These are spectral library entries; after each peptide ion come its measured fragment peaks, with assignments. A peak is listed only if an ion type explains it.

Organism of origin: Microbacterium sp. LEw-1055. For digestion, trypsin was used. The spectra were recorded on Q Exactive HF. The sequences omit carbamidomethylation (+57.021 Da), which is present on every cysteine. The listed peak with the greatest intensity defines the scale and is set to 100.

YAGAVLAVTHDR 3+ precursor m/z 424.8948
101.071 2 internal AG-28
110.072 10 immonium H
129.066 5 internal AG
136.076 100 immonium Y
157.135 2 internal LA-28
158.093 2 y1-17
175.119 19 y1
185.128 2 internal LA
200.104 12 internal AGA
207.113 24 a2
228.134 9 internal GAV
235.108 5 b2
299.170 5 internal AGAV
427.204 3 y3
528.250 10 y4
627.320 7 y5
698.357 14 y6
811.442 10 y7
Conf.: very strong